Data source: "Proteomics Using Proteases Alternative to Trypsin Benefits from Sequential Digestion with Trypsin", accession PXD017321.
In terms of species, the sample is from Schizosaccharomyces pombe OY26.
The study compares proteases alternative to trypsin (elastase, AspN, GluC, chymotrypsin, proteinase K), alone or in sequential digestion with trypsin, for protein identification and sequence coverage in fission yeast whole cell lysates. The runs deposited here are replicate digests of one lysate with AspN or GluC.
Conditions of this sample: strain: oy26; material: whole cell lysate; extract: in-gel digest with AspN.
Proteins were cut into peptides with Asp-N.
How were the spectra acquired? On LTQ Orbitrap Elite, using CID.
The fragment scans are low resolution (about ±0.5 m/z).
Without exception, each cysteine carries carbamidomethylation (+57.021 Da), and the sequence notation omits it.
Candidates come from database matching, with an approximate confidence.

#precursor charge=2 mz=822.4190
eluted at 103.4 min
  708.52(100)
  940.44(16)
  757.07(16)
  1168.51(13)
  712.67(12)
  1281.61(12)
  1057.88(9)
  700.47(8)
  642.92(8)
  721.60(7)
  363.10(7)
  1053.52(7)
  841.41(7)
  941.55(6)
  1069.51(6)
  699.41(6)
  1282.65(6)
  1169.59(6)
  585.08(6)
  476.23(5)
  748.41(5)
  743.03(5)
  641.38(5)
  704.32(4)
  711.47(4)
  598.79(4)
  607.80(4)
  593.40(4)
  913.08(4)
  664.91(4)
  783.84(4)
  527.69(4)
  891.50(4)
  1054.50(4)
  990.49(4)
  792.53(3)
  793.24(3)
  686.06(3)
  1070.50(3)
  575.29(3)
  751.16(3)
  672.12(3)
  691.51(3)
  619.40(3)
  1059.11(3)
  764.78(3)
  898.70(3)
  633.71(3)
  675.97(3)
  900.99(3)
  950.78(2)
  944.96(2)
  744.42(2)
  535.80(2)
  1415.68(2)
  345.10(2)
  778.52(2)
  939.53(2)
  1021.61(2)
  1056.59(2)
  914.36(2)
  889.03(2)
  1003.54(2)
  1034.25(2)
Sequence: DIPNGKSDLEVLCAL (firm)
Formula: C70H118N18O25S
Mass error: -0.1 ppm
Intensity explained: 52%
Cleavages seen: 6 of 14
Protein: Oxysterol-binding protein homolog C23B6.01c (SPCC23B6.01c, Q9UUA1)
Taxon: Schizosaccharomyces pombe
Order not fixed by the main ion series: D1-I2, P3-L9, C13-A14
Assigned peaks: 708.52 = y13++, 940.44 = b9, 757.07 = b14++, 1168.51 = b11, 1281.61 = b12, 363.10 = y3, 941.55 = b9 iso1, 1069.51 = b10, 1282.65 = b12 iso1, 1169.59 = b11 iso1, 476.23 = y4, 704.32 = y6, 1070.50 = b10 iso1, 575.29 = y5, 1415.68 = y13, 345.10 = y3-H2O, 914.36 = y8-H2O